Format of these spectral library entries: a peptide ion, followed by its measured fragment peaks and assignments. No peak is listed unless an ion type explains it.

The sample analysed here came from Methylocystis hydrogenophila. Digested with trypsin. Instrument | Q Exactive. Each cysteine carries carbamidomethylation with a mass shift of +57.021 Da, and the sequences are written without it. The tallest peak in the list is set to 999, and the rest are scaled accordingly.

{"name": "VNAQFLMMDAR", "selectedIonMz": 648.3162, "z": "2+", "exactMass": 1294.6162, "ions": {"101.071": [204, "immonium Q"], "104.053": [42, "immonium M"], "120.081": [407, "immonium F"], "158.093": [96, "y1-NH3"], "175.119": [394, "y1"], "186.087": [132, "int. NA"], "186.123": [138, "a2"], "197.092": [176, "b2-NH3"], "200.103": [176, "int. AQ"], "214.119": [786, "b2"], "246.156": [692, "y2"], "285.156": [384, "b3"], "314.145": [129, "int. NAQ"], "361.184": [111, "y3"], "396.188": [86, "b4-NH3"], "492.222": [216, "y4"], "497.239": [79, "y8-H2O(2+)"], "623.263": [454, "y5"], "736.348": [656, "y6"], "883.417": [999, "y7"], "994.449": [84, "y8-NH3"], "1011.471": [367, "y8"], "1082.517": [570, "y9"], "1196.554": [119, "y10"]}}
Confidence: very strong, 99%

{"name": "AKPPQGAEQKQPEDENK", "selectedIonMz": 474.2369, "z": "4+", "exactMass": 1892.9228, "ions": {"147.113": [124, "y1"], "195.113": [247, "int. PP"], "200.139": [268, "b2"], "209.092": [67, "int. PE-H2O"], "226.118": [212, "int. PQ"], "227.102": [52, "int. PE"], "240.098": [45, "int. EQ-H2O"], "258.109": [55, "int. EQ"], "261.155": [188, "y2"], "323.172": [158, "int. PPQ"], "342.131": [49, "int. PED"], "366.163": [136, "y6(2+)"], "372.188": [42, "y3-H2O"], "377.219": [40, "b4-NH3"], "380.194": [58, "int. PPQG"], "385.221": [42, "int. QKQ"], "390.203": [43, "y3"], "421.187": [60, "y7-H2O(2+)"], "471.173": [60, "int. PEDE"], "494.243": [42, "y8(2+)"], "505.223": [194, "y4"], "514.264": [56, "int. EQKQ"], "549.261": [49, "y9-H2O(2+)"], "558.275": [46, "y9(2+)"], "565.603": [149, "y15(3+)"], "565.941": [168, "y15(3+) M+1"], "579.326": [43, "b6"], "613.791": [134, "y10-H2O(2+)"], "658.315": [42, "y11(2+)"], "678.308": [58, "y12-NH3(2+)"], "686.824": [231, "y12(2+)"], "714.288": [47, "y6-NH3"], "731.323": [999, "y6"], "841.373": [56, "y7-H2O"], "842.354": [182, "y7-NH3"], "859.384": [39, "y7"], "987.472": [47, "y8"]}}
Confidence: very strong, 99%

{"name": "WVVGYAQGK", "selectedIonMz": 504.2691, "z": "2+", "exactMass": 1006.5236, "ions": {"72.082": [120, "immonium V"], "84.081": [68, "immonium K-NH3"], "101.071": [37, "immonium Q"], "129.102": [81, "y1-H2O"], "130.086": [42, "y1-NH3"], "136.076": [192, "immonium Y"], "147.113": [53, "y1"], "158.093": [40, "int. QG-CO"], "159.092": [445, "immonium W"], "186.088": [23, "int. QG"], "200.104": [28, "int. AQ"], "204.135": [94, "y2"], "221.093": [33, "int. GY"], "258.160": [999, "a2"], "286.155": [320, "b2"], "292.129": [34, "int. GYA"], "314.183": [67, "y3-H2O"], "315.166": [77, "y3-NH3"], "320.162": [39, "int. VGY"], "332.193": [117, "y3"], "391.197": [49, "int. VGYA"], "403.231": [140, "y4"], "420.189": [33, "int. GYAQ"], "495.755": [91, "precursor-NH3(2+)"], "566.294": [76, "y5"], "623.315": [337, "y6"], "705.358": [33, "y7-NH3"], "722.383": [751, "y7"], "821.451": [179, "y8"]}}
Confidence: very strong, 99%